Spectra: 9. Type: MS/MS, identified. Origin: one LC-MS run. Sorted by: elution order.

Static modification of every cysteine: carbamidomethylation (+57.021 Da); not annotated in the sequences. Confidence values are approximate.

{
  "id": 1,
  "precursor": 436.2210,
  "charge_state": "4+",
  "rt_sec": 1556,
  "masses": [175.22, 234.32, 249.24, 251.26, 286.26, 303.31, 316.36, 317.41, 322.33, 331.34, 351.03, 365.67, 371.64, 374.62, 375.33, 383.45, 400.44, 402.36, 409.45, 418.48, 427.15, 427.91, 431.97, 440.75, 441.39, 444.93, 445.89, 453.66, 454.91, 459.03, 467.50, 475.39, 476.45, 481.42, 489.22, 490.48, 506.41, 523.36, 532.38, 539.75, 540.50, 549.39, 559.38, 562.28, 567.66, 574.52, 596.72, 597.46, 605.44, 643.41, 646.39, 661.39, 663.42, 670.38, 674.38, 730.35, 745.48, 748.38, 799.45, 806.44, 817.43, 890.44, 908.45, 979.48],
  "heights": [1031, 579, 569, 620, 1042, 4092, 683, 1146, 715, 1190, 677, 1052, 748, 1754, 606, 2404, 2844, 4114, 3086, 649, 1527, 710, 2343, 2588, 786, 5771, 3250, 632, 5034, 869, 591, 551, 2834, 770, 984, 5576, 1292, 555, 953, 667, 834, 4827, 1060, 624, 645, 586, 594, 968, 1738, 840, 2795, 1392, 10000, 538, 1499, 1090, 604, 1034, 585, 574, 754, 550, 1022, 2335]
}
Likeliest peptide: LHSHSVSCAVNFVQR with an M+1 precursor - 0.99
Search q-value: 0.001; Order not fixed by the main ion series: L1-H2, S3-H4
Annotation: 175.22 [y1] | 251.26 [b2] | 286.26 [y2-17] | 303.31 [y2] | 331.34 [b6^2+] | 374.62 [b7^2+] | 402.36 [y3] | 454.91 [b8^2+] | 475.39 [b4] | 481.42 [b9-18^2+] | 490.48 [b9^2+] | 539.75 [b10^2+] | 549.39 [y4] | 562.28 [b5] | 643.41 [b6-18] | 646.39 [y5-17] | 661.39 [b6] | 663.42 [y5] | 670.38 [b12^2+] | 745.48 [y6-17] | 748.38 [b7] | 890.44 [b8-18] | 908.45 [b8] | 979.48 [b9]

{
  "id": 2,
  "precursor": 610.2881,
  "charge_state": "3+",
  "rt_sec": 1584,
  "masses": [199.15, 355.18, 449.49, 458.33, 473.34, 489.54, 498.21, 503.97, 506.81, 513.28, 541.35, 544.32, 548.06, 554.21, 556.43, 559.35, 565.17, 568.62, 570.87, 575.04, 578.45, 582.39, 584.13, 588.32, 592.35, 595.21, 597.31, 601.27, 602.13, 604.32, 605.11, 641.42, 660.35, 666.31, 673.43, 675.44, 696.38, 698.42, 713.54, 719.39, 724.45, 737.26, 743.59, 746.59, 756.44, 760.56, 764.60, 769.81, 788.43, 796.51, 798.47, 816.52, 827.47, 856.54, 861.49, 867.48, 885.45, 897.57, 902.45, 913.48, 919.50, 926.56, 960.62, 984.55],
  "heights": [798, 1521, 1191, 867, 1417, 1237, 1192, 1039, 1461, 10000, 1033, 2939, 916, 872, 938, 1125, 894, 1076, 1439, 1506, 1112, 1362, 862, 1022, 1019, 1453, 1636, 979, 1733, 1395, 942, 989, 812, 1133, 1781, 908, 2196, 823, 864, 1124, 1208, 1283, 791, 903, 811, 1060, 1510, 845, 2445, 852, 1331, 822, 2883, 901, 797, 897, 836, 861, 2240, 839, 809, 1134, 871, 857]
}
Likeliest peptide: AGMTHVVMVNDEANSPR with an M+1 precursor - 0.99
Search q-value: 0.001; Order not fixed by the main ion series: A1-H5, M8-V9, N14-R17
Annotation: 473.34 [y4] | 498.21 [b5] | 544.32 [y5] | 578.45 [b11^2+] | 597.31 [b6] | 604.32 [parent-18^3+] | 673.43 [y6] | 696.38 [b7] | 788.43 [y7] | 827.47 [b8 or b16^2+] | 902.45 [y8] | 926.56 [b9]

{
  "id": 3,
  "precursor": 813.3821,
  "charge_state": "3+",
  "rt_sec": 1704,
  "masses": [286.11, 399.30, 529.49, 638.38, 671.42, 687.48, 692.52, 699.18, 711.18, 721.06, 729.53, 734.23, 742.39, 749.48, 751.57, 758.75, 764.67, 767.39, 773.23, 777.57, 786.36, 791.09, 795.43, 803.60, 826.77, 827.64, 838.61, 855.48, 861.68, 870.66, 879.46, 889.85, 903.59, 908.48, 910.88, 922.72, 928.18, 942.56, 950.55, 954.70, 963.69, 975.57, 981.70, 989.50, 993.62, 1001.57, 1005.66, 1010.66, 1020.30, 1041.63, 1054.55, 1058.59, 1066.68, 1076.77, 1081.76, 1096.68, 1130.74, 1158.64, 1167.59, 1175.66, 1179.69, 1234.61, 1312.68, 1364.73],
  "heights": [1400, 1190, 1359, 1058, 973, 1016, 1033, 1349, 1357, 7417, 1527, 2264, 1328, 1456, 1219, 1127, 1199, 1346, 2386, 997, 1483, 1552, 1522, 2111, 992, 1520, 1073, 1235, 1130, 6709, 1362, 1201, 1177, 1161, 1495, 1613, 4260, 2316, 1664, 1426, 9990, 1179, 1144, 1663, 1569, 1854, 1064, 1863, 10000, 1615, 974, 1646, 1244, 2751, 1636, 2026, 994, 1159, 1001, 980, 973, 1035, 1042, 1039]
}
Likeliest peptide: NGNIIADSGEGYASESNARDAIGR with an M+1 precursor - 0.90
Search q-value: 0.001; Order not fixed by the main ion series: N1-N3, G9-E10, G11-A13, S14-A18, R19-R24
Annotation: 286.11 [b3] | 399.30 [b4 or y4-17] | 687.48 [y6] | 734.23 [y14^2+] | 767.39 [b8-18] | 826.77 [y16^2+] | 855.48 [y8-17] | 870.66 [y17^2+] | 928.18 [y18^2+] | 942.56 [y9-17] | 963.69 [y19^2+] | 1020.30 [y20^2+] | 1076.77 [y21^2+] | 1158.64 [y11-17] | 1175.66 [y11]

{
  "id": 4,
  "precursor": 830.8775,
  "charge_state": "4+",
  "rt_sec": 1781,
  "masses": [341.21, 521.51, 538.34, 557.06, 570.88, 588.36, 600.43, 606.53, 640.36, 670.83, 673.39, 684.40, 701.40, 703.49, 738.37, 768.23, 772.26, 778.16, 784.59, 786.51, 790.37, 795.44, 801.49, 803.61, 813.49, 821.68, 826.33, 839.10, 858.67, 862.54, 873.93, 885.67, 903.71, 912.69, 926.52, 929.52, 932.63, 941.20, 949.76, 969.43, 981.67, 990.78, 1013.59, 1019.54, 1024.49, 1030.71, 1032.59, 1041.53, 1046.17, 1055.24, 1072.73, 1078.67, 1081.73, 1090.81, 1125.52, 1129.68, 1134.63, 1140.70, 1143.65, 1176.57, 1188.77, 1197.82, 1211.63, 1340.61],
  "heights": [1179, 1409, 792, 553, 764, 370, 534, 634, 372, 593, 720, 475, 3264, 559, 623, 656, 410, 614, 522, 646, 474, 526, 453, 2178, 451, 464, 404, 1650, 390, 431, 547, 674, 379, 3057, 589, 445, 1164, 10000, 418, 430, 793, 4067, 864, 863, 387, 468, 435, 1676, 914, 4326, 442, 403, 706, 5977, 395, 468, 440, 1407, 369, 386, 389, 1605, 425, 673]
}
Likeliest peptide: NTHNAYPQDVAEVGFAAERDDSENTNVAER with an M+1 precursor - 0.99
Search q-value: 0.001; Order not fixed by the main ion series: N1-A5, P7-Q8, A16-D20, E23-T25, N26-R30
Annotation: 521.51 [b9^2+] | 538.34 [b5] | 570.88 [b10^2+] | 588.36 [y5] | 673.39 [a6] | 684.40 [b6-17] | 701.40 [b6] | 786.51 [y7-17] | 803.61 [y7 or y14^2+] | 839.10 [y15^2+] | 912.69 [y16^2+] | 926.52 [b8] | 932.63 [y8] | 941.20 [y17^2+] | 990.78 [y18^2+] | 1013.59 [a9] | 1019.54 [y9] | 1024.49 [b9-17] | 1041.53 [b9] | 1046.17 [y19-18^2+] | 1055.24 [y19^2+] | 1090.81 [y20^2+] | 1134.63 [y10] | 1197.82 [y22^2+] | 1211.63 [b11] | 1340.61 [b12]

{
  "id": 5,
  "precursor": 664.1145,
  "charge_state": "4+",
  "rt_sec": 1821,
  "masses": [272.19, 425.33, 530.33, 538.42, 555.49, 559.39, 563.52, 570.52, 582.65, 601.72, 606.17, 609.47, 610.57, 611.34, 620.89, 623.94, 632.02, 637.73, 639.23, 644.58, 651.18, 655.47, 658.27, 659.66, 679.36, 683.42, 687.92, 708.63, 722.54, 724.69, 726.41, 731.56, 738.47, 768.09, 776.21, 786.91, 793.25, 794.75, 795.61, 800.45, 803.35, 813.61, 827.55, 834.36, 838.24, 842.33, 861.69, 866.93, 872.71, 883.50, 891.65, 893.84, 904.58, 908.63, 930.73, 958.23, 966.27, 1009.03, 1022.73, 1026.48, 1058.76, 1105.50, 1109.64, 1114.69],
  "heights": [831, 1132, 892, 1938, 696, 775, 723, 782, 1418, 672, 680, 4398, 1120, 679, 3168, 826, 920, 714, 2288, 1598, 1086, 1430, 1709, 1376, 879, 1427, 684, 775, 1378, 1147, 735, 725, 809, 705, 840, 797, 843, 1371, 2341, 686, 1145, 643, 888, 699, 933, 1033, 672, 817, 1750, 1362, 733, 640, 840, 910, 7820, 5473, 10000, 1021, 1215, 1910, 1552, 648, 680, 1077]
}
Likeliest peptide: GGHEVTRPIRVEGAEVGDAIAIHIR with an M+1 precursor - 0.99
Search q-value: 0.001; Order not fixed by the main ion series: G1-P8, I9-G17, H23-R25
Annotation: 425.33 [y3] | 538.42 [y4] | 582.65 [b17^3+] | 609.47 [y5] | 610.57 [y5 M+1] | 620.89 [b18^3+] | 644.58 [b19^3+] | 659.66 [parent-18^4+] | 722.54 [y6] | 834.36 [b8] | 891.65 [y8-17] | 908.63 [y8] | 930.73 [b18^2+] | 966.27 [b19^2+] | 1022.73 [b20^2+] | 1114.69 [b22^2+]

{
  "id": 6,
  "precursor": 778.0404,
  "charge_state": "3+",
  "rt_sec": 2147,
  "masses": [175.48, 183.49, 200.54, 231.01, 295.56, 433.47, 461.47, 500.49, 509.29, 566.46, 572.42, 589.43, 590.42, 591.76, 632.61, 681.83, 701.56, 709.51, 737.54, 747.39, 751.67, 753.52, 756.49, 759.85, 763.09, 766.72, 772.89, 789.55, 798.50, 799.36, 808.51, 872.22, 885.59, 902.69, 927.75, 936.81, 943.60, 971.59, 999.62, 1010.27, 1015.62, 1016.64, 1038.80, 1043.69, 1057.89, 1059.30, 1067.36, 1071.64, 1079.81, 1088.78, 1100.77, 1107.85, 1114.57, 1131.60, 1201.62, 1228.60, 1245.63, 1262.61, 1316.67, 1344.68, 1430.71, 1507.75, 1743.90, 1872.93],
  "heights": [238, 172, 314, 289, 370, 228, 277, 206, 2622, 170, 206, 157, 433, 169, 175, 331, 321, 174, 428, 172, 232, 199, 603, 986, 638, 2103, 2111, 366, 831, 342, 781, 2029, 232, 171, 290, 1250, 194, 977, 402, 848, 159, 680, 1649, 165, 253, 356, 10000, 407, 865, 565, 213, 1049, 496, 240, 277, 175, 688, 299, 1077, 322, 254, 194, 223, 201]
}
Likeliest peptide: GK(me)GGFEFAYVMDNLAEERER - 0.90
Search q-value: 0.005; Order not fixed by the main ion series: G1-K2, L14-E16, R18-E19
Annotation: 461.47 [b5] | 589.43 [y4] | 590.42 [b6] | 737.54 [b7] | 763.09 [y12^2+] | 798.50 [y13^2+] | 808.51 [b8] | 872.22 [y14^2+] | 885.59 [y7-17] | 936.81 [y15^2+] | 971.59 [b9] | 999.62 [y8-17] | 1010.27 [y16^2+] | 1016.64 [y8] | 1038.80 [y17^2+] | 1067.36 [y18^2+] | 1079.81 [b19^2+] | 1114.57 [y9-17] | 1131.60 [y9] | 1201.62 [b11] | 1245.63 [y10-17] | 1262.61 [y10] | 1316.67 [b12] | 1344.68 [y11-17] | 1430.71 [b13] | 1743.90 [b16] | 1872.93 [b17]

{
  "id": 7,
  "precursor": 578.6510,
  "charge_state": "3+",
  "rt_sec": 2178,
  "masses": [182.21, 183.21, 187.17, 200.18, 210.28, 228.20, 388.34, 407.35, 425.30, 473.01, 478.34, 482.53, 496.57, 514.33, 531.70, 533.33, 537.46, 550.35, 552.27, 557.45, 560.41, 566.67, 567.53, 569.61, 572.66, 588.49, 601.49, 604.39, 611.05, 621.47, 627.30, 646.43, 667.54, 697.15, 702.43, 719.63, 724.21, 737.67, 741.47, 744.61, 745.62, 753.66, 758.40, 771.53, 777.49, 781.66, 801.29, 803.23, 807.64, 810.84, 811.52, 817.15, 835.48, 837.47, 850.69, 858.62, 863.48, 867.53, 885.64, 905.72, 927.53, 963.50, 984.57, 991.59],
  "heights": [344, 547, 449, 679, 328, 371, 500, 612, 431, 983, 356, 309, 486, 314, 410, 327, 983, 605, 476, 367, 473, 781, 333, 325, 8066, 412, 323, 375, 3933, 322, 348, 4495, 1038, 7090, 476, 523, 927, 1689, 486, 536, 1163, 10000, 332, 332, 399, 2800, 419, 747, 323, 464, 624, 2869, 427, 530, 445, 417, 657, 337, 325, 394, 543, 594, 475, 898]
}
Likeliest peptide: QVLTAFESVLAADGRR with an M+1 precursor - 0.99
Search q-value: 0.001; Order not fixed by the main ion series: Q1-V2, S8-V9, L10-D13, G14-R16
Annotation: 200.18 [a2] | 228.20 [b2] | 388.34 [y3] | 473.01 [y9^2+] | 537.46 [y10^2+] | 572.66 [parent-18^3+] | 611.05 [y11^2+] | 627.30 [y6-18] | 646.43 [y12^2+] | 697.15 [y13^2+] | 753.66 [y14^2+] | 758.40 [y7]

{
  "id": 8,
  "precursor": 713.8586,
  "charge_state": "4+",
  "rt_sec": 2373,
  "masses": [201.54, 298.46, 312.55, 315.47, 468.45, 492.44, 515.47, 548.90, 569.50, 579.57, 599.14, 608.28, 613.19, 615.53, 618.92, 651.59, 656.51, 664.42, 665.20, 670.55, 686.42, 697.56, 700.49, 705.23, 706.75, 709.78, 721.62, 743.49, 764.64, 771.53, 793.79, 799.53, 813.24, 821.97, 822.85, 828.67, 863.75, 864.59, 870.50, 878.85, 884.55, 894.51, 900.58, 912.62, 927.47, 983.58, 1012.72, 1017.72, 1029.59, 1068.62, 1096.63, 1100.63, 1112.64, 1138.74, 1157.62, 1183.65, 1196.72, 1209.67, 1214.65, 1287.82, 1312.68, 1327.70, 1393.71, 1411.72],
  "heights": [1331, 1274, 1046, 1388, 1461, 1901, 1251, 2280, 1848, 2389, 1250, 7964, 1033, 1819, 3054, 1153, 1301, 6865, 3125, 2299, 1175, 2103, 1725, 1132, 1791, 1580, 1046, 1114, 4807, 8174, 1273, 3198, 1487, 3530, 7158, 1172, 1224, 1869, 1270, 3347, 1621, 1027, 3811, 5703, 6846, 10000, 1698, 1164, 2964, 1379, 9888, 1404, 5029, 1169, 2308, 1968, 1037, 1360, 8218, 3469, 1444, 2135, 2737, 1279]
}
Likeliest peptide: LVHEEYPDLIDSIIGGAEETTTGVHR with an M+1 precursor - 0.99
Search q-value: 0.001; Order not fixed by the main ion series: L1-D8, G23-R26
Annotation: 468.45 [y4] | 492.44 [b8^2+] | 515.47 [y9^2+] | 548.90 [b9^2+] | 569.50 [y5] | 579.57 [y11^2+] | 608.28 [b5 or y12^2+] | 664.42 [y13^2+] | 670.55 [y6] | 743.49 [a6] | 764.64 [y15^2+] | 771.53 [y7] | 821.97 [y16^2+] | 878.85 [y17^2+] | 900.58 [y8] | 983.58 [b8] | 1029.59 [y9] | 1068.62 [a9] | 1096.63 [b9] | 1100.63 [y10] | 1157.62 [y11] | 1183.65 [b22-18^2+] | 1196.72 [y12-18] | 1209.67 [b10] | 1214.65 [y12] | 1327.70 [y13] | 1393.71 [b12-18] | 1411.72 [b12]

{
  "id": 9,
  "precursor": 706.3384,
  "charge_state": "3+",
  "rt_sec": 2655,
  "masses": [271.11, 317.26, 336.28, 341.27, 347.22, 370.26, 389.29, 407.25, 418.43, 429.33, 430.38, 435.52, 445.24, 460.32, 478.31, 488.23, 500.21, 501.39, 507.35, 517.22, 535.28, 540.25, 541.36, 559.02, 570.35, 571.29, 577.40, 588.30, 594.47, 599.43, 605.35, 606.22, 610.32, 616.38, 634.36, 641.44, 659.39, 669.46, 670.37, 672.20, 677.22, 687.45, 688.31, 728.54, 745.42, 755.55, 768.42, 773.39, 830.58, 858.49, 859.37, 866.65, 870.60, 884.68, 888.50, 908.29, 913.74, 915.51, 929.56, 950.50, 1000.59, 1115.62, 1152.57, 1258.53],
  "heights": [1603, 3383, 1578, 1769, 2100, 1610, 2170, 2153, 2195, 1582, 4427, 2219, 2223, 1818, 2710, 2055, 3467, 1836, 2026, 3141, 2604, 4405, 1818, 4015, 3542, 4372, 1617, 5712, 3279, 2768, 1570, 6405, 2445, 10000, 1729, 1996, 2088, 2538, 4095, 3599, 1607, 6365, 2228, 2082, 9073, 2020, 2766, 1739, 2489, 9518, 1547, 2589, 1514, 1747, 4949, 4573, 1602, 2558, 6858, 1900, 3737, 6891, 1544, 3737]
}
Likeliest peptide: TCSPPETDLDAALEWLAAR with an M+1 precursor - 0.99
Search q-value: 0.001; Order not fixed by the main ion series: T1-S3, P4-T7, A17-R19
Annotation: 317.26 [y3] | 430.38 [y4] | 594.47 [b11^2+] | 616.38 [y5] | 672.20 [b6 or y12^2+] | 745.42 [y6] | 773.39 [b7] | 858.49 [y7] | 859.37 [y7 M+1] | 884.68 [y16^2+] | 888.50 [b8] | 929.56 [y8] | 1000.59 [y9] | 1115.62 [y10] | 1258.53 [b12]

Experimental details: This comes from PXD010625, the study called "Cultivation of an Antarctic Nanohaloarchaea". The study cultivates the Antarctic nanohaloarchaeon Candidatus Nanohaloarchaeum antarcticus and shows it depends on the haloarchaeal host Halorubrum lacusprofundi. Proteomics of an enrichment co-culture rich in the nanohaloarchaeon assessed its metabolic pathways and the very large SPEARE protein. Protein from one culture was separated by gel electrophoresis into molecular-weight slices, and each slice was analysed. Experimental condition: run type: fraction series; organism: Candidatus Nanohaloarchaeum antarcticus with Halorubrum lacusprofundi (enrichment co-culture); material: cells (whole cell protein extract); extract: SDS-PAGE gel slice, in-gel trypsin digest; fraction: gel slice 52-95 kDa. Enzyme: trypsin. Instrument: Orbitrap Fusion Lumos. The fragment scans are low resolution (about ±0.5 m/z).